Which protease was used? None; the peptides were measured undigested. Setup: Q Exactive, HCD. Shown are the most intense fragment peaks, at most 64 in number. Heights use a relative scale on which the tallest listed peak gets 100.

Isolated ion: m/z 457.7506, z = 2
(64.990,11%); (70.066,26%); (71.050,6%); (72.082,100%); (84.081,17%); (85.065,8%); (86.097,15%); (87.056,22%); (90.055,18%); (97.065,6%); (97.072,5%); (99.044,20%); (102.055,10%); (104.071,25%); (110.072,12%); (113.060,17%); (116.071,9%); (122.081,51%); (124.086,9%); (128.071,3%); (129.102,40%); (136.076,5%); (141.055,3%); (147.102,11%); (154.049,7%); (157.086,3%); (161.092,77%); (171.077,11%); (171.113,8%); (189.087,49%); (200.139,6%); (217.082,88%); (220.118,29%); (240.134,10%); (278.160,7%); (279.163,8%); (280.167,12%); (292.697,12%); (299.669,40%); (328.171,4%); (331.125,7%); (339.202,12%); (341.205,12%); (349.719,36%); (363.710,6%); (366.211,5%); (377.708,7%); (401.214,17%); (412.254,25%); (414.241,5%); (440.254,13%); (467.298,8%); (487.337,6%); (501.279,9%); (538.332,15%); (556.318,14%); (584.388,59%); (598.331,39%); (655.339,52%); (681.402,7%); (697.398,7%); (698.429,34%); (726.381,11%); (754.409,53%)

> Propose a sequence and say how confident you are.
SEAKPAAVAA
Posterior probability: 0.98
Other contenders: none

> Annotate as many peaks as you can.
| m/z | ion |
|---|---|
| 72.082 | imm V |
| 217.082 | b2 |
| 161.092 | y2 |
| 754.409 | b8 |
| 655.339 | b7 |
| 189.087 | a2 |
| 349.719 | y8^2 |
| 698.429 | y8 |
| 70.066 | imm P |
| 90.055 | y1 |
| 84.081 | imm K-17 |
| 339.202 | internal PAAV |
| 341.205 | y8-17^2 |
| 240.134 | internal PAA |
| 102.055 | imm E |
| 171.113 | internal AV |
| 377.708 | b8^2 |
| 681.402 | y8-17 |
| 200.139 | internal AK |
| 414.241 | y9^2 |
| 328.171 | b7^2 |

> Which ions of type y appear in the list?
y1, y2, y8 and y9.

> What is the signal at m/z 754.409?
The peak at m/z 754.409 is b8: the first 8 residues (SEAKPAAV), charge 1+.